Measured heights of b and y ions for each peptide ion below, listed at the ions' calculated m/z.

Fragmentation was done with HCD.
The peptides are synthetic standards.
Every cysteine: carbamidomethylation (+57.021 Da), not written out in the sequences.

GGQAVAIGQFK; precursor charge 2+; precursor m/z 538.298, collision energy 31
115.050  0.08 [b2]
147.113  0.21 [y1]
243.109  0.46 [b3]
294.181  0.16 [y2]
314.146  0.43 [b4]
413.214  0.14 [b5]
422.240  0.03 [y3]
479.261  0.42 [y4]
484.251  0.07 [b6]
592.345  0.32 [y5]
597.336  0.03 [b7]
663.382  1.00 [y6]
762.451  0.51 [y7]
833.488  0.38 [y8]

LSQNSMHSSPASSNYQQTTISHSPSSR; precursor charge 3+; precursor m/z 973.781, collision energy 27
175.119  0.01 [y1]
335.667  0.01 [y6(2+)]
379.183  0.01 [y7(2+)]
446.236  0.03 [y4]
486.249  0.01 [y9(2+)]
533.268  0.03 [y5]
536.773  0.01 [y10(2+)]
600.802  0.01 [y11(2+)]
661.297  0.01 [b6]
664.831  0.01 [y12(2+)]
670.327  0.02 [y6]
714.812  0.01 [b14(2+)]
746.363  0.01 [y13(2+)]
757.359  0.04 [y7]
796.344  0.01 [b15(2+)]
798.356  0.01 [b7]
846.900  0.01 [y15(2+)]
860.373  0.01 [b16(2+)]
870.443  0.01 [y8]
885.388  0.01 [b8]
890.416  0.01 [y16(2+)]
924.402  0.01 [b17(2+)]
971.490  0.02 [y9]
972.420  0.02 [b9]
974.461  1.00 [y18(2+)]
1017.977  0.02 [y19(2+)]
1061.493  0.02 [y20(2+)]
1072.538  0.02 [y10]
1130.023  0.02 [y21(2+)]
1140.510  0.01 [b11]
1195.543  0.01 [y22(2+)]
1200.597  0.02 [y11]
1237.554  0.01 [b23(2+)]
1239.059  0.01 [y23(2+)]
1328.655  0.01 [y12]
1373.112  0.01 [b26(2+)]
1428.617  0.01 [b14]
1491.719  0.01 [y13]
1591.681  0.01 [b15]
1719.739  0.01 [b16]

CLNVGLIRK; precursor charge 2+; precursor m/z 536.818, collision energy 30
147.113  0.11 [y1]
274.122  0.45 [b2]
303.214  0.08 [y2]
388.165  0.48 [b3]
400.261  0.09 [y7(2+)]
416.298  0.09 [y3]
456.803  0.06 [y8(2+)]
463.766  0.02 [b8(2+)]
487.233  0.10 [b4]
529.382  0.09 [y4]
586.404  0.93 [y5]
685.472  0.33 [y6]
770.423  0.03 [b7]
799.515  1.00 [y7]
912.599  0.05 [y8]
926.524  0.04 [b8]

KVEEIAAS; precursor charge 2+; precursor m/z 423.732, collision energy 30
106.050  1.00 [y1]
177.087  0.35 [y2]
228.171  0.02 [b2]
248.124  0.02 [y3]
335.692  0.06 [b6(2+)]
357.213  0.08 [b3]
486.256  0.22 [b4]
599.340  0.50 [b5]
670.377  0.76 [b6]
741.414  0.32 [b7]

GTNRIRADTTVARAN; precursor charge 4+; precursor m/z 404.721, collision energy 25
133.061  0.18 [y1]
159.076  0.06 [b2]
265.656  0.06 [y5(2+)]
360.199  0.05 [y3]
431.236  1.00 [y4]
442.738  0.25 [b8(2+)]
471.595  0.04 [b13(3+)]
493.262  0.42 [b9(2+)]
530.305  0.35 [y5]
543.786  0.91 [b10(2+)]
593.320  0.07 [b11(2+)]

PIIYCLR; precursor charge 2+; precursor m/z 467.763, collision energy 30
175.119  0.22 [y1]
211.144  0.60 [b2]
288.203  0.06 [y2]
324.228  0.08 [b3]
448.234  0.12 [y3]
611.297  0.34 [y4]
724.381  1.00 [y5]
837.465  0.23 [y6]

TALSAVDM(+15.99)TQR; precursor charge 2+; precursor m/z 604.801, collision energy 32
173.092  1.00 [b2]
175.119  0.11 [y1]
286.176  0.22 [b3]
303.178  0.05 [y2]
333.647  0.01 [y5(2+)]
373.208  0.09 [b4]
383.182  0.05 [y6(2+)]
404.225  0.08 [y3]
418.700  0.05 [y7(2+)]
444.245  0.06 [b5]
462.216  0.04 [y8(2+)]
518.758  0.06 [y9(2+)]
543.314  0.02 [b6]
551.261  0.18 [y4]
658.341  0.01 [b7]
666.288  0.58 [y5]
765.356  0.54 [y6]
805.376  0.01 [b8]
836.393  0.48 [y7]
906.424  0.03 [b9]
923.425  0.98 [y8]
1036.509  0.25 [y9]
1107.546  0.01 [y10]

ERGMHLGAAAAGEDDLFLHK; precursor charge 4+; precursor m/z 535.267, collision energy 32
147.113  0.21 [y1]
258.150  0.02 [y6(3+)]
272.666  0.02 [y4(2+)]
284.172  0.36 [y2]
306.140  0.28 [b5(2+)]
329.208  0.09 [y5(2+)]
362.682  0.11 [b6(2+)]
386.721  0.07 [y6(2+)]
391.192  0.27 [b7(2+)]
397.256  0.24 [y3]
426.711  0.58 [b8(2+)]
444.235  0.10 [y7(2+)]
453.230  0.08 [y13(3+)]
462.229  0.99 [b9(2+)]
474.213  0.09 [b4]
497.748  1.00 [b10(2+)]
508.756  0.02 [y8(2+)]
509.932  0.03 [y15(3+)]
533.267  0.43 [b11(2+)]
537.267  0.10 [y9(2+)]
544.324  0.42 [y4]
561.777  0.43 [b12(2+)]
572.785  0.09 [y10(2+)]
599.298  0.02 [y17(3+)]
608.304  0.05 [y11(2+)]
611.272  0.44 [b5]
626.299  0.18 [b13(2+)]
643.822  0.06 [y12(2+)]
657.408  0.19 [y5]
679.341  0.02 [y13(2+)]
683.812  0.09 [b14(2+)]
707.852  0.03 [y14(2+)]
724.356  0.12 [b6]
741.326  0.42 [b15(2+)]
772.435  0.19 [y6]
781.377  0.02 [b7]
797.868  0.08 [b16(2+)]
852.414  0.05 [b8]
871.402  0.02 [b17(2+)]
887.462  0.26 [y7]
923.452  0.07 [b9]
994.489  0.05 [b10]
996.473  0.03 [b19(2+)]
1016.505  0.04 [y8]
1073.526  0.17 [y9]
1144.563  0.07 [y10]

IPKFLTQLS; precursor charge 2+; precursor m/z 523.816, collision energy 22
106.050  0.06 [y1]
211.144  0.08 [b2]
219.134  0.38 [y2]
339.239  0.05 [b3]
347.193  0.05 [y3]
414.753  0.40 [b7(2+)]
448.240  0.12 [y4]
467.274  0.97 [y8(2+)]
471.295  1.00 [b8(2+)]
486.307  0.05 [b4]
561.324  0.02 [y5]
599.392  0.18 [b5]
700.439  0.08 [b6]
708.393  0.04 [y6]
828.498  0.61 [b7]
836.488  0.16 [y7]
933.540  0.35 [y8]
941.582  0.07 [b8]

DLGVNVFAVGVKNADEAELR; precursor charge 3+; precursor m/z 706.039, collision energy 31
175.119  0.14 [y1]
229.118  0.72 [b2]
286.140  0.99 [b3]
288.203  0.22 [y2]
385.208  0.11 [b4]
417.246  0.04 [y3]
488.283  0.13 [y4]
499.251  0.06 [b5]
523.267  0.16 [y9(2+)]
572.801  0.03 [y10(2+)]
598.320  0.06 [b6]
601.312  0.19 [y11(2+)]
617.325  0.27 [y5]
650.846  0.28 [y12(2+)]
686.365  0.29 [y13(2+)]
732.352  0.14 [y6]
759.899  0.85 [y14(2+)]
803.389  0.17 [y7]
809.433  0.26 [y15(2+)]
814.918  0.03 [b16(2+)]
866.455  1.00 [y16(2+)]
915.989  0.12 [y17(2+)]
917.432  0.45 [y8]
944.500  0.93 [y18(2+)]
1045.527  0.48 [y9]
1144.596  0.12 [y10]
1201.617  0.68 [y11]
1300.686  0.29 [y12]
1371.723  0.24 [y13]
1518.791  0.15 [y14]

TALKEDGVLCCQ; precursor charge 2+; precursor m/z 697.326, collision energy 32
147.076  0.30 [y1]
173.092  0.17 [b2]
286.176  0.05 [b3]
307.107  1.00 [y2]
407.719  0.01 [b8(2+)]
414.271  0.03 [b4]
464.261  0.03 [b9(2+)]
467.138  0.47 [y3]
543.314  0.09 [b5]
580.222  0.11 [y4]
658.341  0.11 [b6]
715.362  0.07 [b7]
736.312  0.02 [y6]
814.430  0.35 [b8]
927.515  0.22 [b9]
980.381  0.01 [y8]
1087.545  0.08 [b10]
1108.476  0.06 [y9]
1221.560  0.04 [y10]
1247.576  0.02 [b11]

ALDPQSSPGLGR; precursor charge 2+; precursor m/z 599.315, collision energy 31
175.119  0.10 [y1]
185.128  0.20 [b2]
232.140  0.07 [y2]
300.155  0.13 [b3]
345.224  0.01 [y3]
402.246  0.02 [y4]
449.741  1.00 [y9(2+)]
499.299  0.43 [y5]
507.254  0.12 [y10(2+)]
586.331  0.15 [y6]
673.363  0.38 [y7]
699.331  0.04 [b7]
801.421  0.13 [y8]
898.474  0.51 [y9]
1013.501  0.16 [y10]

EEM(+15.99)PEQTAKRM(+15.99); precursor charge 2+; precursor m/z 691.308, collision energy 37
166.053  0.44 [y1]
259.092  0.45 [b2]
322.154  0.29 [y2]
406.128  0.28 [b3]
488.748  0.39 [y8(2+)]
521.286  0.22 [y4]
622.334  0.31 [y5]
750.393  0.26 [y6]
976.488  1.00 [y8]